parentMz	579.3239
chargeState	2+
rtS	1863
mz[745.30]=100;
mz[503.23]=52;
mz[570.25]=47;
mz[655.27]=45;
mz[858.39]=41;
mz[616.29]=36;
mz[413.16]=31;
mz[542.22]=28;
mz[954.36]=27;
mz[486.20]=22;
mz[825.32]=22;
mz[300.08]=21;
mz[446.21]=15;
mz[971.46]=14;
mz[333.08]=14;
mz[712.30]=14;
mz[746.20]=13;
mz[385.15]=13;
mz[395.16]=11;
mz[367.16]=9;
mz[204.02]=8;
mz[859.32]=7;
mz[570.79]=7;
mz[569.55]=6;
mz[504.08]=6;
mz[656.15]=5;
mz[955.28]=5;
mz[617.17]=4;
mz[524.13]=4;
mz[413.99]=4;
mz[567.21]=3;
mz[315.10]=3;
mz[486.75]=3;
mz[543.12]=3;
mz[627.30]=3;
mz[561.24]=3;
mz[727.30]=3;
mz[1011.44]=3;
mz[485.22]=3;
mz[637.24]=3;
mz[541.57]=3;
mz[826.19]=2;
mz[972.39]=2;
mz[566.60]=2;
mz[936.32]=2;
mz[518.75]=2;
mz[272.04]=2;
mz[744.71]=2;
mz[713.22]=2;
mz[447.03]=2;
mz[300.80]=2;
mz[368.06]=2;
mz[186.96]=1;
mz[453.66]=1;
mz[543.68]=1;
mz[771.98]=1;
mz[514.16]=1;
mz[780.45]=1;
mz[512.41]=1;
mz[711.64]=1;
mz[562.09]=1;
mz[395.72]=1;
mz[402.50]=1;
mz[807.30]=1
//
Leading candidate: ADLIEIGLEGK
ID confidence: 0.99
Formula: C51H88N12O18
Theoretical neutral mass: 1156.6340 Da
Error: -0.6 ppm
Bond coverage: 9 of 10
Protein: Apolipoprotein B-100 (APOB, P04114)
Position in protein: 685-695
Peptide ends: one end was not made by the enzyme
Order not fixed by the main ion series: A1-D2
Marked peaks: y2 (204.02) | y3 (333.08) | y4 (446.21) | y5 (503.23) | y6 (616.29) | y7 (745.30) | y8 (858.39) | y9 (971.46) | b3 (300.08) | b4 (413.16) | b5 (542.22) | b6 (655.27) | b7 (712.30) | b8 (825.32) | b9 (954.36) | b10 (1011.44) | y3-H2O (315.10) | y5-H2O (485.22) | y7-H2O (727.30) | b4-H2O (395.16) | b5-H2O (524.13) | b6-H2O (637.24) | b9-H2O (936.32) | a4 (385.15) | a6 (627.30) | y5-NH3 or y9++ (486.20) | p-H2O++ (570.25) | b4 isotope (413.99) | y4 isotope (447.03) | y5 isotope (504.08) | b5 isotope (543.12) | y6 isotope (617.17) | b6 isotope (656.15) | b7 isotope (713.22) | y7 isotope (746.20) | b8 isotope (826.19) | y8 isotope (859.32) | b9 isotope (955.28) | y9 isotope (972.39)

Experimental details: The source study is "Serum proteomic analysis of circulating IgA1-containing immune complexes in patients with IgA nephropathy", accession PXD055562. The sample was obtained from Homo sapiens. Cleavage enzyme: trypsin. MS used: LTQ Orbitrap Velos. Low-resolution MS/MS; allow 0.5 m/z on fragment masses.